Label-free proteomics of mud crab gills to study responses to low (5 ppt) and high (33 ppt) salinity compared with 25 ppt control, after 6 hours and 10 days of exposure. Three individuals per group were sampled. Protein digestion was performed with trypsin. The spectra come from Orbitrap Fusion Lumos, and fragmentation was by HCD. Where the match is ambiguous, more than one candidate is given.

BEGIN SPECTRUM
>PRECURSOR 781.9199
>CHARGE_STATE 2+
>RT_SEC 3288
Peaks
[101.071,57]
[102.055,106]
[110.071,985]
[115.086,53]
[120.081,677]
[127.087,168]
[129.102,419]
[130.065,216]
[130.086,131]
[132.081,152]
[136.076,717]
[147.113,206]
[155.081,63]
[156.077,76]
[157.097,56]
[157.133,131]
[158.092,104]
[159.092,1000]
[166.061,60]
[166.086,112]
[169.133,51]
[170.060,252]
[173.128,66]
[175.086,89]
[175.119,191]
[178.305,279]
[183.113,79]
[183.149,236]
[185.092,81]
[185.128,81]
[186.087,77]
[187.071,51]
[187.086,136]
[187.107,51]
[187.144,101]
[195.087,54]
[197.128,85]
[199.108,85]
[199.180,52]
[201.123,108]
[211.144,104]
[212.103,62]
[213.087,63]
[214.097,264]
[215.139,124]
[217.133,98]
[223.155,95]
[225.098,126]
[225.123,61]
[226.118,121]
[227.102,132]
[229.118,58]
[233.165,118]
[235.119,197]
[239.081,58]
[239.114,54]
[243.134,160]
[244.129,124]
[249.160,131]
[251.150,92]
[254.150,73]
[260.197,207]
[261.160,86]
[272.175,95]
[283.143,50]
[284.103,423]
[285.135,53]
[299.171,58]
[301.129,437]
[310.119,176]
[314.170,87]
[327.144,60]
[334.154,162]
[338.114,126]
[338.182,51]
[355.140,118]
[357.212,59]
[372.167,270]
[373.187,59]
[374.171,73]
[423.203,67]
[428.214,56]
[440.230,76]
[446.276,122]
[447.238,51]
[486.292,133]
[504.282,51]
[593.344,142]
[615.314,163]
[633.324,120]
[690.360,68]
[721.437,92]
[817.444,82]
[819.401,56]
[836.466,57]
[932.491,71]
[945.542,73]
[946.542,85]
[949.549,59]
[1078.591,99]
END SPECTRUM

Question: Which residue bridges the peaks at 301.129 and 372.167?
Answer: That is a gap of 71.038, so it matches alanine (A) (residue mass 71.037).

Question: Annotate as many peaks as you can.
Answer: 147.113 y1 +K | 260.197 y2 +I | 446.276 y3 +W | 593.344 y4 +F | 721.437 y5 +K | 836.466 y6 +D | 949.549 y7 +L | 1078.591 y8 +E | 301.129 b2 +WN | 372.167 b3 +A | 129.102 y1-H2O | 130.086 y1-NH3 | 284.103 b2-NH3 | 355.140 b3-NH3 | 299.171 int. NAI | 314.170 int. AIE | 357.212 int. LDK | 428.214 int. NAIE | 447.238 int. FWI | 504.282 int. LDKF | 102.055 imm(E) | 120.081 imm(F) | 159.092 imm(W)

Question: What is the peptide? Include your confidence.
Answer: WNAIELDKFWIK [99%]

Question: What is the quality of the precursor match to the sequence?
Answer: The mass error is -2.6 ppm, as the calculated m/z is 781.9219.

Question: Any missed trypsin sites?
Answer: After K8; 1 in total.

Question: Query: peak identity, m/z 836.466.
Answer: The ion y6 gives the peak at m/z 836.466; it corresponds to the last 6 residues (DKFWIK), charge 1+.

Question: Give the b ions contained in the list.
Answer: b2 and b3.